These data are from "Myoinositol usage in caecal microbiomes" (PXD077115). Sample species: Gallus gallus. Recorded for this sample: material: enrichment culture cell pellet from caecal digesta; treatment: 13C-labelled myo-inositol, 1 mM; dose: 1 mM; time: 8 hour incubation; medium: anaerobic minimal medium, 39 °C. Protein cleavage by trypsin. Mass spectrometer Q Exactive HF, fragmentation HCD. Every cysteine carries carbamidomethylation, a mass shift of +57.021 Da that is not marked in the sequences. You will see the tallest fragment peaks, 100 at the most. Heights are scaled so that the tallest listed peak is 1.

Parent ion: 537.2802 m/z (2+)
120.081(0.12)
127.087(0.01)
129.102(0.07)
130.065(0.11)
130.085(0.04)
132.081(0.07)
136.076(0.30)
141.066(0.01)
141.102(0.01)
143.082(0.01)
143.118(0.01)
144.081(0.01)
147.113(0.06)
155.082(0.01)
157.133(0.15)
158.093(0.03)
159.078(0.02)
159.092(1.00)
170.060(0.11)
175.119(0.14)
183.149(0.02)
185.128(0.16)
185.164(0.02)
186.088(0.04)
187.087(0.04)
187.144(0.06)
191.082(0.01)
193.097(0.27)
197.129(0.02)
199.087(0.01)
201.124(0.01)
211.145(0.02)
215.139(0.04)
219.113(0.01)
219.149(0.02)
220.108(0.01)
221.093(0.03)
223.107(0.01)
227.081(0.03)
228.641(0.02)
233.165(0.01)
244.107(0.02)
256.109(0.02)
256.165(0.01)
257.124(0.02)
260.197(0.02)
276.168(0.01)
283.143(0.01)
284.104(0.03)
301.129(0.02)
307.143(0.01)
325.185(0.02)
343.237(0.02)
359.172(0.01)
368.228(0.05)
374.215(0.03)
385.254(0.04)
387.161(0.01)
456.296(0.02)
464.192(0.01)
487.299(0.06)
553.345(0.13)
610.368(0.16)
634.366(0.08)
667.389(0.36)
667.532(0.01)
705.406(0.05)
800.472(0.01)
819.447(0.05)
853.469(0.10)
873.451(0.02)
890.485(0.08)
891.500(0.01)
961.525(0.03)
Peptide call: GYWGGPAPIR
Confidence: confident
Alternative assignments: none
Chemical formula: C51H72N14O12
Error: +0.4 ppm
Matched intensity: 58%
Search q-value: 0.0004
Protein match: Sulfide:quinone oxidoreductase, mitochondrial (SQOR, A0A8V0YSC1)
Protein's organism: Gallus gallus
Measured neutral mass: 1072.546 Da
Residues whose order the peaks leave open: G1-Y2, P8-I9
Labelled peaks: y1 +R at 175.119, y3 +PI at 385.254, y4 +A at 456.296, y5 +P at 553.345, y6 +G at 610.368, y7 +G at 667.389, y8 +W at 853.469, b2 +GY at 221.093, b4 +WG at 464.192, y1-NH3 at 158.093, y3-NH3 at 368.228, a2 at 193.097, internal GP-CO at 127.087, internal GP at 155.082, internal PI-CO at 183.149, internal PI at 211.145, internal WG at 244.107, internal WGG at 301.129, Y immonium at 136.076, W immonium at 159.092
Likely interfering peptide: LAANAFLAQR (2+, m/z 537.81): b2 at 185.128, b3 at 256.165, y3 at 374.215, y4 at 487.299, y5 at 634.366, y6 at 705.406, y7 at 819.447, y8 at 890.485, y9 at 961.525